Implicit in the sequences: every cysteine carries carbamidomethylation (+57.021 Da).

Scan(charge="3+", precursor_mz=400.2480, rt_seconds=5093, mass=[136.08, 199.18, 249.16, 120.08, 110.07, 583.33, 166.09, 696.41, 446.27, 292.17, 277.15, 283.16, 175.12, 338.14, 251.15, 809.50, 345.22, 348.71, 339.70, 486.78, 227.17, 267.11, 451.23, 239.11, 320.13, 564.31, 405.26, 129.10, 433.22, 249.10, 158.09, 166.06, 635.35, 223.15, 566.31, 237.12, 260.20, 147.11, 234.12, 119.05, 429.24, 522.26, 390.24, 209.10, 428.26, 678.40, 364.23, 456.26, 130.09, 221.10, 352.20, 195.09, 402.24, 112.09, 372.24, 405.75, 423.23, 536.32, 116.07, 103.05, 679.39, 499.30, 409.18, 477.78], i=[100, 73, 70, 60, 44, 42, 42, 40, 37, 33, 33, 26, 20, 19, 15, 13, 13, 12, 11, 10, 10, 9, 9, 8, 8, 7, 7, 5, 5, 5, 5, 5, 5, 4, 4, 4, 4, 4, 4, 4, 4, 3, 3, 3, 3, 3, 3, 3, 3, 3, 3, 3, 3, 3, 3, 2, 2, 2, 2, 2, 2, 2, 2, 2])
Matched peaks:
ion	m/z
y(1)	175.12
y(3)	345.22
y(4)	446.27
y(5)	583.33
y(5)++	292.17
y(6)	696.41
y(6)++	348.71
y(7)	809.50
y(8)++	486.78
b(2)	227.17
b(3)	390.24
y(1)-NH3	158.09
y(4)-H2O	428.26
y(4)-NH3	429.24
y(5)-NH3	566.31
y(5)-H2O++	283.16
y(6)-H2O	678.40
y(6)-NH3	679.39
y(6)-H2O++	339.70
y(8)-H2O++	477.78
a(2)	199.18
internal HT-H2O	221.10
internal LH-CO	223.15
internal HT	239.11
internal IY-CO	249.16
internal LH	251.15
internal IY	277.15
internal LHT	352.20
internal LLH	364.23
Imm-H	110.07
Imm-R-NH3	112.09
Imm-Y	136.08
Assignment: LIYLLHTGLR
ID confidence: 0.99
Modified residues: none
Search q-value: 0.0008
From protein: Protein RMD9-like, mitochondrial (DASC09_025320, A0AAV5QKR6)
Measured neutral mass: 1197.722 Da
Residues whose order the peaks leave open: G8-L9

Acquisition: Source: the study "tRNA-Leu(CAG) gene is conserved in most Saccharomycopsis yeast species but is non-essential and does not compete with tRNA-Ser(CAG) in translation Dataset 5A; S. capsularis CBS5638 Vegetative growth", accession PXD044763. The sample was obtained from Saccharomycopsis capsularis. The sample: strain: CBS5638; material: cells; time: 3 days (vegetative growth); medium: YPD agar. The protease used was trypsin. Fragmentation was carried out by HCD, with Q Exactive as the instrument.